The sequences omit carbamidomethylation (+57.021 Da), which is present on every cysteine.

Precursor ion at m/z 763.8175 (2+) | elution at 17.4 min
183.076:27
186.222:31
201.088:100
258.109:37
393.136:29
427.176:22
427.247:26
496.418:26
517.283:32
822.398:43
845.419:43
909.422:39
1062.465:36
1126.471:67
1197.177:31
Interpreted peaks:
b2 201.088
y10 1126.471
y7 822.398
y8-CH4SO 845.419
y8 909.422
internal AEG 258.109
y4 517.283
b2-H2O 183.076
Plausible peptides:
1) EAAEGCSTGM[+15.9949]CPLK [90%]
Mods: oxidation on M10
Neutral mass: 1525.620 Da
Order not shown by the fragments: E1-A2, A3-E4, G5-C6, T8-M10, C11-K14

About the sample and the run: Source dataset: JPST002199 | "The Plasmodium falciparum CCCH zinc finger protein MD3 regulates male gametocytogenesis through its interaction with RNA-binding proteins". BioID proximity labelling in gametocytes, streptavidin enrichment of biotinylated proteins, then LC-MS/MS proteomics. Sample details: organism: Plasmodium falciparum. The proteins had been digested by trypsin. Tandem mass spectra were obtained by HCD.